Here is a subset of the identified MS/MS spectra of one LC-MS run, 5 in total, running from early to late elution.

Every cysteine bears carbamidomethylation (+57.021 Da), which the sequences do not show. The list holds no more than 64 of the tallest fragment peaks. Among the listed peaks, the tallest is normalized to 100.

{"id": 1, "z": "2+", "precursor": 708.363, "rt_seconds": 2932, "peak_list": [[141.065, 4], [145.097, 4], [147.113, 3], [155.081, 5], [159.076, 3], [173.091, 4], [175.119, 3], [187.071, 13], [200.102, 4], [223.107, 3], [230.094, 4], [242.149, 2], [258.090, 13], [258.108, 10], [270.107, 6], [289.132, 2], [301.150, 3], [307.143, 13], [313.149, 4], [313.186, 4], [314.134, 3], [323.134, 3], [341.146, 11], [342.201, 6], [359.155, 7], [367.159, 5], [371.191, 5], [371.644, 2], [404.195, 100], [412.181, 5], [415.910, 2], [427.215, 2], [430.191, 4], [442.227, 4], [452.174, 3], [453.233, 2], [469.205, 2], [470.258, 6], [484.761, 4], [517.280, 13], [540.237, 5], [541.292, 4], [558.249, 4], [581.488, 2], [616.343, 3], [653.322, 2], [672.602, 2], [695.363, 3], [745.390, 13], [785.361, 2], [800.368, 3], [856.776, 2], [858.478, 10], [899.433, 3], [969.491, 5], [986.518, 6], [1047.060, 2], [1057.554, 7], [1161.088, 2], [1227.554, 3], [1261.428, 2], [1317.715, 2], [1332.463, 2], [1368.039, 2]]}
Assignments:
147.113 → y1 +K
307.143 → y2 +C
404.195 → y3 +P
517.280 → y4 +I
616.343 → y5 +V
745.390 → y6 +E
858.478 → y7 +I
1057.554 → y9 +AQ
187.071 → b2 +AD
258.108 → b3 +A
359.155 → b4 +T
430.191 → b5 +A
558.249 → b6 +Q
800.368 → b8 +IE
899.433 → b9 +V
289.132 → y2-H2O
484.761 → y8-H2O^2
341.146 → b4-H2O
412.181 → b5-H2O
540.237 → b6-H2O
653.322 → b7-H2O
159.076 → a2
145.097 → internal-AT-CO
155.081 → internal-AT-H2O
173.091 → internal-AT
200.102 → internal-AQ
230.094 → internal-PC-CO
242.149 → internal-QI
258.090 → internal-PC
301.150 → internal-TAQ
313.186 → internal-AQI
342.201 → internal-IEV
371.191 → internal-QIE
442.227 → internal-AQIE
470.258 → internal-QIEV
Assignment: ADATAQIEVIPCK
Assignment confidence: near certain, 99%
Could also be: n/a

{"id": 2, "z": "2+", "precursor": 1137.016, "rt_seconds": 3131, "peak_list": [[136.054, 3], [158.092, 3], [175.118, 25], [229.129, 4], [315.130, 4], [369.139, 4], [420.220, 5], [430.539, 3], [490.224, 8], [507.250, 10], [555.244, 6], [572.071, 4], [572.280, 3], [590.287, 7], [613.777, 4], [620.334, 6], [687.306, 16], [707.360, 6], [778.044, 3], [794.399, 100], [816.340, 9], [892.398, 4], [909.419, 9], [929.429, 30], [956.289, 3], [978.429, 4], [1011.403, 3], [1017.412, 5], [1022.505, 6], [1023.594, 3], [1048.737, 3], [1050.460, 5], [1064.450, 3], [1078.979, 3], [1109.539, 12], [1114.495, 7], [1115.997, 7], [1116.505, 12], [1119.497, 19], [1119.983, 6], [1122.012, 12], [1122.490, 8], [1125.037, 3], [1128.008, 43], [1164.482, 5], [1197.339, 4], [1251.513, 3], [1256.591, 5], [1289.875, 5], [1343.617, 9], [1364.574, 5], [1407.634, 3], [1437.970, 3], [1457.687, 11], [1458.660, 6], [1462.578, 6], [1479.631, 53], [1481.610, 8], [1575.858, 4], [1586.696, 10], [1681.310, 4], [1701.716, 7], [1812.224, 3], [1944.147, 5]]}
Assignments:
175.118 → y1 +R
420.220 → y4 +SSA
507.250 → y5 +S
620.334 → y6 +I
707.360 → y7 +S
794.399 → y8 +S
909.419 → y9 +N[Deamidated]
1022.505 → y10 +L
1109.539 → y11 +S
1256.591 → y12 +F
1343.617 → y13 +S
1457.687 → y14 +N
929.429 → y17^2 +RDE
572.280 → b6
687.306 → b7 +D
816.340 → b8 +E
1017.412 → b10 +NS
1164.482 → b11 +F
1251.513 → b12 +S
1479.631 → b14 +LN[Deamidated]
158.092 → y1-NH3
229.129 → y2-NH3
490.224 → y5-NH3
892.398 → y9-NH3
978.429 → y18-NH3^2
1050.460 → y20-NH3^2
555.244 → b6-NH3
1128.008 → precursor-H2O^2
Assignment: GVSGDRDENSFSLN[Deamidated]SSISSSAR
Assignment confidence: near certain, 99%
Could also be: n/a

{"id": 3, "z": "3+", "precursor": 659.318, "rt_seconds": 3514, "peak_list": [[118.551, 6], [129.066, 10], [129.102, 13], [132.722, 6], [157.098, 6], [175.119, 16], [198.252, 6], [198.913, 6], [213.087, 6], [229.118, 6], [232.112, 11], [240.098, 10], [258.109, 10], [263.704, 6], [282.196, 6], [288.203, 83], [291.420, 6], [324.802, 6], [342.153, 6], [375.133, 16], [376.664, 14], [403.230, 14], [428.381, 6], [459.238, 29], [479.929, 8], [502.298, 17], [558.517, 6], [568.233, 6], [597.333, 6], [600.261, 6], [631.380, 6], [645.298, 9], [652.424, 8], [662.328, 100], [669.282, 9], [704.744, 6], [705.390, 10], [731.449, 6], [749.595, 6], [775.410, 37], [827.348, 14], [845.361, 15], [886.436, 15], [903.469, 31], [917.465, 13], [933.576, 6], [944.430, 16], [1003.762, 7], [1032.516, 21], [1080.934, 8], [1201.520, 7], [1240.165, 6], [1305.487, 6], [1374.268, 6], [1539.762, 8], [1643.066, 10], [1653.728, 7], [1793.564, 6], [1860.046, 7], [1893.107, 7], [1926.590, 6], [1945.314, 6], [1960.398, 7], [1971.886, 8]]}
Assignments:
175.119 → y1 +R
288.203 → y2 +I
403.230 → y3 +D
502.298 → y4 +V
662.328 → y5 +C
775.410 → y6 +I
903.469 → y7 +Q
1032.516 → y8 +E
845.361 → b9
944.430 → b10 +V
1201.520 → b12 +EQ
645.298 → y5-NH3
886.436 → y7-NH3
568.233 → b6-H2O
669.282 → b7-H2O
827.348 → b9-H2O
157.098 → a2
229.118 → internal-VE
240.098 → internal-EQ-H2O
258.109 → internal-EQ
375.133 → internal-CVD
600.261 → internal-PQTN[Deamidated]GT
Assignment: SPQTN[Deamidated]GTTGVEQICVDIR
Assignment confidence: very likely, 90%
Could also be: SPQ[Deamidated]TNGTTGVEQICVDIR [long shot, 5%]

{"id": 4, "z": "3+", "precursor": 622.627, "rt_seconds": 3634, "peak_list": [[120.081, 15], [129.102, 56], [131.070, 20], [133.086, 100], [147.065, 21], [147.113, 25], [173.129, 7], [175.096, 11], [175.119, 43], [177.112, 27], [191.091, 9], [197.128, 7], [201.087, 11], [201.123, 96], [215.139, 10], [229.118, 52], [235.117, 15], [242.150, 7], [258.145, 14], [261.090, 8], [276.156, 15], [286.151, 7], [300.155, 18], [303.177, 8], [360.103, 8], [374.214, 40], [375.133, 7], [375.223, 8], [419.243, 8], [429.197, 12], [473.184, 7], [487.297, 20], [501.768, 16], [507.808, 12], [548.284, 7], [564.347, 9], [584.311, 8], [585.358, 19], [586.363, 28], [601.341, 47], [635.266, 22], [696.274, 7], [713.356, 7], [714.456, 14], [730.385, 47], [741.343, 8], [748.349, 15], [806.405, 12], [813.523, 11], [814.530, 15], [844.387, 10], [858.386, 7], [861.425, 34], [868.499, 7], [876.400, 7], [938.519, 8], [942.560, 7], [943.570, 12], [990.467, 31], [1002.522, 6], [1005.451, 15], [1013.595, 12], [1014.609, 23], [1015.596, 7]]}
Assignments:
175.119 → y1 +R
303.177 → y2 +Q
374.214 → y3 +A
487.297 → y4 +L
601.341 → y5 +N
730.385 → y6 +E
861.425 → y7 +M
990.467 → y8 +E
635.266 → b5
748.349 → b6 +L
1005.451 → b8 +QE
286.151 → y2-NH3
584.311 → y5-NH3
713.356 → y6-NH3
360.103 → internal-DED
375.133 → internal-MEN
473.184 → internal-DEDL
120.081 → imm F
Assignment: FKDEDLQEMENLAQR
Assignment confidence: near certain, 98%
Could also be: n/a

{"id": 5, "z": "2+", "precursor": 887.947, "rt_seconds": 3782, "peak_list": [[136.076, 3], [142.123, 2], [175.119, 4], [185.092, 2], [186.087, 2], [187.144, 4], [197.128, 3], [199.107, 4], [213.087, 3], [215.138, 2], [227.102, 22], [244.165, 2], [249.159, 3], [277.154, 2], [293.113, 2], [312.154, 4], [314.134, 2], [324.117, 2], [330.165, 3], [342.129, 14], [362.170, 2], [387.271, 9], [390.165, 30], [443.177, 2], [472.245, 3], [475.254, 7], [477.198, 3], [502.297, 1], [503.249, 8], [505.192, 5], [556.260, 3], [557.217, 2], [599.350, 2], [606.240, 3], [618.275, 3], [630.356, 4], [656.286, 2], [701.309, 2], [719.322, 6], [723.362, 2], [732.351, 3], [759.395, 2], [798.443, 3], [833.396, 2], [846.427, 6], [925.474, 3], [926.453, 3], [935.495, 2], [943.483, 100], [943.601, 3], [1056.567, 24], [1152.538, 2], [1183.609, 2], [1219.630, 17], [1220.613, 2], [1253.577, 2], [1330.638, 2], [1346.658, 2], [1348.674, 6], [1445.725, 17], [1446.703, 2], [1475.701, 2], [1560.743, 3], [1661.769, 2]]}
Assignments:
175.119 → y1 +R
387.271 → y3 +VL
502.297 → y4 +D
630.356 → y5 +Q
759.395 → y6 +E
846.427 → y7 +S
943.483 → y8 +P
472.245 → y8^2
1056.567 → y9 +L
1219.630 → y10 +Y
1348.674 → y11 +E
1445.725 → y12 +P
723.362 → y12^2
1560.743 → y13 +D
215.138 → b2 +IT
330.165 → b3 +D
556.260 → b5 +PE
719.322 → b6 +Y
925.474 → y8-H2O
926.453 → y8-NH3
197.128 → b2-H2O
312.154 → b3-H2O
701.309 → b6-H2O
187.144 → a2
185.092 → internal-PS
199.107 → internal-PE-CO
213.087 → internal-DP
227.102 → internal-PE
249.159 → internal-YL-CO
277.154 → internal-YL
293.113 → internal-EY
314.134 → internal-TDP
324.117 → internal-DPE-H2O
342.129 → internal-DPE
390.165 → internal-PEY
443.177 → internal-TDPE
503.249 → internal-PEYL
505.192 → internal-DPEY
557.217 → internal-PSEQD
656.286 → internal-PSEQDV
136.076 → imm Y
Assignment: ITDPEYLPSEQDVLR
Assignment confidence: near certain, 99%
Could also be: n/a

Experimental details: Biological source: Homo sapiens. Recorded for this sample: clinical group: histologically normal; time: adult; material: retina; extract: basic reversed-phase peptide fractionation; method: basic reversed-phase fractionation, LTQ Orbitrap Elite; fraction: 01. The proteins underwent trypsin digestion. Fragmentation | HCD.